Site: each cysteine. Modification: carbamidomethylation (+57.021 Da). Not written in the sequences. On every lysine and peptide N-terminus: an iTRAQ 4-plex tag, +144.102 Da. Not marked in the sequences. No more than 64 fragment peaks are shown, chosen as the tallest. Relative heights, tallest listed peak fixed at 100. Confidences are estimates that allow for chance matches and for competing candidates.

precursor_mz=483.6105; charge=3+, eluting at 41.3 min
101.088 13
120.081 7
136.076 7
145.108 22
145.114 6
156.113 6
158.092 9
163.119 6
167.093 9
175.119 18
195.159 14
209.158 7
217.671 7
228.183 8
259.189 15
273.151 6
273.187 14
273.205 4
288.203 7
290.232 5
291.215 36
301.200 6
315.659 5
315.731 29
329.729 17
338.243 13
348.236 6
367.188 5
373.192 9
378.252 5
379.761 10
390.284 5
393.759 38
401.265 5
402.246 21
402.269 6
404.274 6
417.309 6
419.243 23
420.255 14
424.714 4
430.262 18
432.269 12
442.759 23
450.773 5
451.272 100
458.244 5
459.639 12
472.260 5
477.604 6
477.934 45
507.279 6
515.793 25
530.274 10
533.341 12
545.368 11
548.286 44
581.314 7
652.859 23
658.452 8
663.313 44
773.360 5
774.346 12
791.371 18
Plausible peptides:
- KQLQDEMLR, confident, 99%
Intensity explained: 57%
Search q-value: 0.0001
From protein: Prelamin-A/C (LMNA, P02545)
Position in protein: 181-189
Neutral mass: 1447.810 Da
Residues the ladder does not order: none
What each peak is:
- b5(2+), 451.27
- prec-17(3+), 477.93
- y4, 548.29
- y5, 663.31
- b4(2+), 393.76
- b6(2+), 515.79
- b5-17(2+), 442.76
- y3, 419.24
- whole tag, 145.11
- y1, 175.12
- y6, 791.37
- b3(2+), 329.73
- b2(2+), 273.19
- y6-17, 774.35
- b2, 545.37
- y4-18, 530.27
- y1-17, 158.09
- b3, 658.45
- b7(2+), 581.31
- b1(2+), 209.16
- y2, 288.20
- b6-17(2+), 507.28
- b1, 417.31
- prec-18(3+), 477.60
- y6-18, 773.36

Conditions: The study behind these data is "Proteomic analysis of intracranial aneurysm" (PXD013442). The material is from Homo sapiens. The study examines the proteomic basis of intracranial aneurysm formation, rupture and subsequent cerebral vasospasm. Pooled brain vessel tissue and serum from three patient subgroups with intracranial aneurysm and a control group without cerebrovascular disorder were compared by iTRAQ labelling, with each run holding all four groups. Recorded for this sample: material: brain vessel tissue; groups in itraq mix: control and three intracranial aneurysm subgroups (pooled). The proteins were cleaved with trypsin. Fragmentation was carried out by HCD, with LTQ Orbitrap as the instrument.